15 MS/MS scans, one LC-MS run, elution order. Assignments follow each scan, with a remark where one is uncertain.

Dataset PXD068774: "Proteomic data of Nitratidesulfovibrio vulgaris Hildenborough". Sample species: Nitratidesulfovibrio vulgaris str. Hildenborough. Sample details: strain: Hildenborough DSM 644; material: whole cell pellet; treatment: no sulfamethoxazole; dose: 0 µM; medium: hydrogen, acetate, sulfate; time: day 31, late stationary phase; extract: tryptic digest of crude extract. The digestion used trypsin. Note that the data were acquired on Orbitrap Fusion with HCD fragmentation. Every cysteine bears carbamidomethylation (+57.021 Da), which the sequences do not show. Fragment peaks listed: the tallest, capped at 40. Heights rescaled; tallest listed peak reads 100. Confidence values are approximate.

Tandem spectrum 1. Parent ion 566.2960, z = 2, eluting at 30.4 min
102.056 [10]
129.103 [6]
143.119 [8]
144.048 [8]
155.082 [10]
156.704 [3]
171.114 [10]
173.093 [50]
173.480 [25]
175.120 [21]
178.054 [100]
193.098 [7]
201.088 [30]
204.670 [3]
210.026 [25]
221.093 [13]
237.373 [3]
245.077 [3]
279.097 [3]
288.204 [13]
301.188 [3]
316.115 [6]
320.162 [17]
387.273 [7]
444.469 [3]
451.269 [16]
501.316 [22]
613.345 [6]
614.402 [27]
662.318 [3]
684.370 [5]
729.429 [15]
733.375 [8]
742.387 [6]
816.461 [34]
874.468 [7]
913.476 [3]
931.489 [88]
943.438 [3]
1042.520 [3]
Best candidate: none found

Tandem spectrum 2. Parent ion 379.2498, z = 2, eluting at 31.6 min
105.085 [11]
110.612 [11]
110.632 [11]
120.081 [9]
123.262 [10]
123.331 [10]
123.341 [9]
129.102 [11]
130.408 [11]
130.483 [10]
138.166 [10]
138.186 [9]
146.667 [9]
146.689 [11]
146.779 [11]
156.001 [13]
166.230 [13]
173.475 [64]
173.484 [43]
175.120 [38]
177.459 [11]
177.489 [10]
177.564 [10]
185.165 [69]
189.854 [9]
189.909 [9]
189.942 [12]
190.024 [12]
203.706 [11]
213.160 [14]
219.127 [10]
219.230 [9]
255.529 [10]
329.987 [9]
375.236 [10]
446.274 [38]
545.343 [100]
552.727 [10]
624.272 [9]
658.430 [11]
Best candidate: VIVASIR (0.90)
Fragment assignments:
  175.12 y1 +R
  375.24 y3 +SI
  446.27 y4 +A
  545.34 y5 +V
  658.43 y6 +I
  213.16 b2 +VI
  185.17 a2

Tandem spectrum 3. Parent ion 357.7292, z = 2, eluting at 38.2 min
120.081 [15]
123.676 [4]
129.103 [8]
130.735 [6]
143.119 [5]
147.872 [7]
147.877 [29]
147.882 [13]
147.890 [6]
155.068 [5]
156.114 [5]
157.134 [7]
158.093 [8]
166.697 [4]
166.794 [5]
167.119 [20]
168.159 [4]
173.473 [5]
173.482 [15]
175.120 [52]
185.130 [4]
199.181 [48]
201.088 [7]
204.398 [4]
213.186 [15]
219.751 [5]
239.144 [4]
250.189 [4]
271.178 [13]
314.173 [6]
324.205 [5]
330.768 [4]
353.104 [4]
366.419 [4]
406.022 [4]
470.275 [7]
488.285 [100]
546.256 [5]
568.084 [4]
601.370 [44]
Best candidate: ILVAGGGK (0.40)
Fragment assignments:
  488.29 y6
  601.37 y7 +L
  129.10 y1-H2O
  199.18 a2

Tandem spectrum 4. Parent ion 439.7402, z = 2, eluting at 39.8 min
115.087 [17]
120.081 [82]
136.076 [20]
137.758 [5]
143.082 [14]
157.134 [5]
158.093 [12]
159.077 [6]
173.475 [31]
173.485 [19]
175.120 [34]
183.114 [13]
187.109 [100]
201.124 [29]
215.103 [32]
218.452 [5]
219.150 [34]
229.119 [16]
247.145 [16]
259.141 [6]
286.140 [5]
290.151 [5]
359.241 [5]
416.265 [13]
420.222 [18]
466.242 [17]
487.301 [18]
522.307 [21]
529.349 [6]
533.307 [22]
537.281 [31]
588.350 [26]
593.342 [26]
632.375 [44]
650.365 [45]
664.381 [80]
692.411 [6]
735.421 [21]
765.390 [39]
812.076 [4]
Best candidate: LDLAQYR (0.80)
Fragment assignments:
  175.12 y1 +R
  466.24 y3 +QY
  537.28 y4 +A
  650.37 y5 +L
  765.39 y6 +D
  229.12 b2 +LD
  158.09 y1-NH3
  201.12 a2
  136.08 imm Y

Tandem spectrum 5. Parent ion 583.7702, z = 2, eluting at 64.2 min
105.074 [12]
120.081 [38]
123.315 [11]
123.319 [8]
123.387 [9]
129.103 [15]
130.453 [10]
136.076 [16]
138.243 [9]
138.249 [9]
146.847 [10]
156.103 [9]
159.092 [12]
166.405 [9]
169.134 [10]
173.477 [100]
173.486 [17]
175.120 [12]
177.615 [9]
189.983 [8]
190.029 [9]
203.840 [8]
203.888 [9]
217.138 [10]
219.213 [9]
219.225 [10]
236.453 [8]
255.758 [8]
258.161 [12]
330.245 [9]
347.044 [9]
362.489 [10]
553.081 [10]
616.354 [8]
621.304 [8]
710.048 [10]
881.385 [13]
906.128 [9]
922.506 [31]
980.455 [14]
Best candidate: WVEMGIGCSK (0.80)
Fragment assignments:
  621.30 y6
  881.39 y8 +EM
  980.46 y9 +V
  129.10 y1-H2O
  258.16 a2
  159.09 imm W

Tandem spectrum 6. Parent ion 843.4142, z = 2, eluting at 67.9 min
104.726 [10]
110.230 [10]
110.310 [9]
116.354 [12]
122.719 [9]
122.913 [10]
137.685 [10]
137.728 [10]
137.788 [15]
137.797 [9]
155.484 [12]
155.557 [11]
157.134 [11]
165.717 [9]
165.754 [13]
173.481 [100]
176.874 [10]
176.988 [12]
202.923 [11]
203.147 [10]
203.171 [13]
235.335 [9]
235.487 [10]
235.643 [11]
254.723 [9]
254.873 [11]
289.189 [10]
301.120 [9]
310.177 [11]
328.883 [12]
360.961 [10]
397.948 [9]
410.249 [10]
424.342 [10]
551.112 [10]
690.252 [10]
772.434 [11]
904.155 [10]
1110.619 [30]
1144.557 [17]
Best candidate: [Gln->pyro-Glu]-QVVMTGDEAGVQDVVR (0.50)
Fragment assignments:
  772.43 y7
  1144.56 y11
  310.18 b3 +[Gln->pyro-Glu]-QVV

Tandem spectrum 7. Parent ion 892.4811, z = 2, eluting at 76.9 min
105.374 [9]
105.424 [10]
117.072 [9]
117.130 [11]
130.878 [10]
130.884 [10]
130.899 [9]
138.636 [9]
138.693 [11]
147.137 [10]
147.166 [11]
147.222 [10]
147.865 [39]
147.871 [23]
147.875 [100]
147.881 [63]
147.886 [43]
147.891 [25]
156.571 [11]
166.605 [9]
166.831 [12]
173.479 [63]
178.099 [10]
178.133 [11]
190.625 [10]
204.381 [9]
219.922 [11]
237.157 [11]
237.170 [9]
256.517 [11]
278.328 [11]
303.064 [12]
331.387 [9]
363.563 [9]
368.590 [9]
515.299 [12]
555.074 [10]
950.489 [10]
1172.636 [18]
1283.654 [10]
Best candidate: DLLAAQGLDASLTPATAR (0.55)
Fragment assignments:
  515.30 y5
  1172.64 y12
  1283.65 y13-NH3
  950.49 b10-H2O

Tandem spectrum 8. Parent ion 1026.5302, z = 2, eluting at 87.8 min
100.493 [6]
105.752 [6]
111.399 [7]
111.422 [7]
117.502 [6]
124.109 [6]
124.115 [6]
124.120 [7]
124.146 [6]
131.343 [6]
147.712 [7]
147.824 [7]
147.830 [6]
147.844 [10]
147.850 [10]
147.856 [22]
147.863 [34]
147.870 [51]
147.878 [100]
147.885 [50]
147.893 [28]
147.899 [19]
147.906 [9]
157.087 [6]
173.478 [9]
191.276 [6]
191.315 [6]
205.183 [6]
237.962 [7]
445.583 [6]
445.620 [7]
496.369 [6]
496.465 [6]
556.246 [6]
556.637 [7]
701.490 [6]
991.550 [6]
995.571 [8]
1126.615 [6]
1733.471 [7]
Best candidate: DLENAGAAAIMPLGAPIGTNR (0.60)
Fragment assignments:
  995.57 y10
  1126.62 y11 +M

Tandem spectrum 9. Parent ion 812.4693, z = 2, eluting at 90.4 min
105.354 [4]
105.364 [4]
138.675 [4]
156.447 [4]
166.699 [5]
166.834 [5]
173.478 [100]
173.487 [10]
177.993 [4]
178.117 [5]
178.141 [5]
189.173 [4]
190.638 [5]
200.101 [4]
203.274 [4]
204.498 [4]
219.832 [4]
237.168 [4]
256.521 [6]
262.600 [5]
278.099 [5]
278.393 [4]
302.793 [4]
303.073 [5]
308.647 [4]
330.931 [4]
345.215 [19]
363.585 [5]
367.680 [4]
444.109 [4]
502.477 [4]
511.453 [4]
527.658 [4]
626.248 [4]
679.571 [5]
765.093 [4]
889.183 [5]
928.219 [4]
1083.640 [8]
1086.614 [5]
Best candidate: LAQDLGLNLELVPTK (0.55)
Fragment assignments:
  345.22 y3 +PTK
  1083.64 y10

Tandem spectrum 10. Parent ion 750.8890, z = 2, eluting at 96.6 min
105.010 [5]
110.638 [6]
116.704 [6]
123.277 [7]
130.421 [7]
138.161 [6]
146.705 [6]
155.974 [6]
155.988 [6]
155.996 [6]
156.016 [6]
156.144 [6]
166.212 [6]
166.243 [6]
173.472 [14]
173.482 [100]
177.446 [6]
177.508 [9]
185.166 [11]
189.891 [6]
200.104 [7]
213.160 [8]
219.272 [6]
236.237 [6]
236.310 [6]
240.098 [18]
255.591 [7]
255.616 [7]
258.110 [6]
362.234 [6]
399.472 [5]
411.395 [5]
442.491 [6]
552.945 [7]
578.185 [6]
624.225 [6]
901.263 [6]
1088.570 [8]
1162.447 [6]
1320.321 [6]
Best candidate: IVDTLQGWLQEQA (0.35)
Fragment assignments:
  213.16 b2 +IV
  200.10 y2-H2O
  185.17 a2

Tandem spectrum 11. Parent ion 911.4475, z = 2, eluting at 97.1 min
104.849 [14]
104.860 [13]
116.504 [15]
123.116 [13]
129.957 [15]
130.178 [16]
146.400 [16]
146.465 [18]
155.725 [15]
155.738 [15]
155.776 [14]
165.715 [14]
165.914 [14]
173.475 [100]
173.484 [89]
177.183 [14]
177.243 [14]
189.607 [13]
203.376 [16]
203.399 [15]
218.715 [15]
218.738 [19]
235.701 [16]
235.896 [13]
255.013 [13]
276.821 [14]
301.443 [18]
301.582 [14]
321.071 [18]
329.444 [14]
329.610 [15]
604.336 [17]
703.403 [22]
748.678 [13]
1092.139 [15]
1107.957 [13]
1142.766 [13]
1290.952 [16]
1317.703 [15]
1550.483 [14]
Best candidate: unknown

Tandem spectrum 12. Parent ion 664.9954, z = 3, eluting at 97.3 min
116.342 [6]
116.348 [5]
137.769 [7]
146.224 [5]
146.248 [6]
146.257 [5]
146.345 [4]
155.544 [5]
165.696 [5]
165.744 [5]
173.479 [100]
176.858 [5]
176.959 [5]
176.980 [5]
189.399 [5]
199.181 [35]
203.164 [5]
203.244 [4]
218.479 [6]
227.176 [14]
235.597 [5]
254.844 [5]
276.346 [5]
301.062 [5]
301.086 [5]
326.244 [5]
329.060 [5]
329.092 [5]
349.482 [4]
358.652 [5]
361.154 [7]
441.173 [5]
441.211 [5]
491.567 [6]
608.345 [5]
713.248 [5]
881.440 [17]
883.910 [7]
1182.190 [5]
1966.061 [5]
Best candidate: unidentified

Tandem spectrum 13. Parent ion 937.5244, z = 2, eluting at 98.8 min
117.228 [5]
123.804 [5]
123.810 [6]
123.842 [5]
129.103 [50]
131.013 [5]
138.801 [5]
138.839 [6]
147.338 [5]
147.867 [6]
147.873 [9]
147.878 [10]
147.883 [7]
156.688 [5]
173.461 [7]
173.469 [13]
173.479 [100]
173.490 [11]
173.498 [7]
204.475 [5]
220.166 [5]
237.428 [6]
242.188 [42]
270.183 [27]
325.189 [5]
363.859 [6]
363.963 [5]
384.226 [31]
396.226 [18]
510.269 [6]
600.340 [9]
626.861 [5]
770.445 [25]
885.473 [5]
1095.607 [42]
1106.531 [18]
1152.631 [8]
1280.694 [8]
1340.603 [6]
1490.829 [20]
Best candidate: KLANESFVSKAPADVVAK (0.40)
Fragment assignments:
  770.45 y8
  242.19 b2 +KL
  129.10 y1-H2O

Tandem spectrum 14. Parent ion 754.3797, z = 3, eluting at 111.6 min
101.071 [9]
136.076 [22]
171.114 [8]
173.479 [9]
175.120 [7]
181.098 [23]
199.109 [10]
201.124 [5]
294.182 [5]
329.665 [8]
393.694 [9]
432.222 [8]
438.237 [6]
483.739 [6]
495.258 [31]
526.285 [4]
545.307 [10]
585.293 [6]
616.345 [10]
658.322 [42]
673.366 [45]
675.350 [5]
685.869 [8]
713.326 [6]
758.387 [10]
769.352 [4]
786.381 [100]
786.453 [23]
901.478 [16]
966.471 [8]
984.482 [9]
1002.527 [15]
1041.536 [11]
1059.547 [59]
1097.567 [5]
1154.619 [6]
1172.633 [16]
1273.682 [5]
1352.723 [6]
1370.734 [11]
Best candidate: IGVAKADSTVDYGLFEFCIR (0.45)
Fragment assignments:
  175.12 y1 +R
  984.48 y7
  1041.54 y8 +G
  171.11 b2 +IG
  966.47 y7-H2O
  483.74 y7-H2O++
  136.08 imm Y

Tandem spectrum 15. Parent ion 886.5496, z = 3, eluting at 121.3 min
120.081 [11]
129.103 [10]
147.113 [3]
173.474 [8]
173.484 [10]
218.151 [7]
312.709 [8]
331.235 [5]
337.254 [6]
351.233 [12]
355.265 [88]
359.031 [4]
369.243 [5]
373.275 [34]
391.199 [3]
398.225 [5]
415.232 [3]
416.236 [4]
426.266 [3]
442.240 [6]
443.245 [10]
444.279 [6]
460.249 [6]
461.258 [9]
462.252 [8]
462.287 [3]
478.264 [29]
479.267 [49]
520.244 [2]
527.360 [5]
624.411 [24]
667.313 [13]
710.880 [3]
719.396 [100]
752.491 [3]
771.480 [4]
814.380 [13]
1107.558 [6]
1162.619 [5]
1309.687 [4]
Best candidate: no reliable match